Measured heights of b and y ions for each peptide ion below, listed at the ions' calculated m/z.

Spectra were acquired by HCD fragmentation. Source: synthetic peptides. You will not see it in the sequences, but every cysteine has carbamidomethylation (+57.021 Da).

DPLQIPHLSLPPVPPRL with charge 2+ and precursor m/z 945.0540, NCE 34
132.102/0.066 <y1>
213.087/0.239 <b2>
326.171/0.420 <b3>
454.230/1.000 <b4>
482.309/0.390 <y4>
567.314/0.253 <b5>
613.374/0.033 <y11 2+>
661.901/0.065 <y12 2+>
678.430/0.049 <y6>
775.482/0.730 <y7>
888.567/0.166 <y8>
914.509/0.064 <b8>
975.599/0.228 <y9>
1088.683/0.101 <y10>
1225.742/0.048 <y11>
1322.794/0.515 <y12>

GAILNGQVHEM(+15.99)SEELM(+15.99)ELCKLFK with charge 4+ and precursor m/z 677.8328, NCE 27
129.066/0.064 <b2>
147.113/0.092 <y1>
242.150/0.488 <b3>
294.181/0.041 <y2>
355.234/0.093 <b4>
542.780/0.079 <y8 2+>
599.322/0.068 <y9 2+>
652.635/0.036 <y15 3+>
685.658/0.049 <y16 3+>
728.344/0.033 <y17 3+>
747.351/0.419 <y18 3+>
785.366/0.997 <y19 3+>
823.060/1.000 <y20 3+>
860.755/0.133 <y21 3+>
937.518/0.040 <y7>
978.449/0.084 <y15 2+>
1027.983/0.041 <y16 2+>

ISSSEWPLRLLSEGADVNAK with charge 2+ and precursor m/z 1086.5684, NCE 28
201.123/0.067 <b2>
218.150/0.162 <y2>
332.193/0.788 <y3>
431.261/1.000 <y4>
674.347/0.303 <y7>
690.309/0.127 <b6>
834.957/0.296 <y15 2+>
871.441/0.102 <b16 2+>
890.421/0.174 <y9>
986.510/0.131 <y18 2+>
1013.516/0.129 <b19 2+>
1116.589/0.117 <y11>
1282.715/0.324 <b11>
1369.747/0.123 <b12>
1498.790/0.147 <b13>

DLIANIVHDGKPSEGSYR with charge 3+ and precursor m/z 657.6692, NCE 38
175.119/0.219 <y1>
229.118/0.813 <b2>
338.182/0.043 <y2>
342.202/0.191 <b3>
398.185/0.135 <y7 2+>
413.239/0.071 <b4>
425.214/0.021 <y3>
462.233/0.024 <y8 2+>
482.236/0.260 <y4>
490.743/0.027 <y9 2+>
527.282/0.039 <b5>
548.257/0.054 <y10 2+>
611.278/0.091 <y5>
616.786/0.514 <y11 2+>
640.366/0.045 <b6>
666.321/0.192 <y12 2+>
698.310/0.191 <y6>
722.863/0.059 <y13 2+>
779.884/0.123 <y14 2+>
795.363/1.000 <y7>
815.403/0.297 <y15 2+>
871.945/0.093 <y16 2+>
923.458/0.060 <y8>
980.480/0.459 <y9>
1095.506/0.348 <y10>
1232.565/0.339 <y11>
1331.634/0.119 <y12>

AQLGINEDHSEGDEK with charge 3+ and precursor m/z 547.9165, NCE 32
147.113/0.147 <y1>
200.103/1.000 <b2>
276.155/0.454 <y2>
313.187/0.073 <b3>
370.208/0.018 <b4>
391.182/0.018 <y3>
401.172/0.025 <y7 2+>
448.204/0.103 <y4>
458.686/0.037 <y8 2+>
523.207/0.048 <y9 2+>
577.246/0.049 <y5>
580.229/0.493 <y10 2+>
636.771/0.189 <y11 2+>
664.278/0.226 <y6>
665.281/0.813 <y12 2+>
721.823/0.797 <y13 2+>
801.337/0.179 <y7>
916.364/0.187 <y8>
1045.407/0.125 <y9>
1159.450/0.234 <y10>
1272.534/0.014 <y11>
1329.555/0.025 <y12>

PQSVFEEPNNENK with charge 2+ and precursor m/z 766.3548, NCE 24
147.113/0.047 <y1>
226.119/0.949 <b2>
261.156/0.151 <y2>
313.151/0.375 <b3>
390.198/0.033 <y3>
412.219/0.368 <b4>
487.215/0.011 <y8 2+>
504.241/0.052 <y4>
559.287/0.143 <b5>
560.749/0.021 <y9 2+>
618.284/0.026 <y5>
653.799/0.007 <y11 2+>
688.330/0.189 <b6>
715.337/0.832 <y6>
717.828/0.069 <y12 2+>
817.373/0.357 <b7>
844.380/0.323 <y7>
914.425/0.012 <b8>
973.422/0.379 <y8>
1028.468/0.018 <b9>
1120.491/0.823 <y9>
1142.511/0.026 <b10>
1219.559/0.240 <y10>
1271.554/0.068 <b11>
1306.591/1.000 <y11>
1385.597/0.038 <b12>
1434.650/0.037 <y12>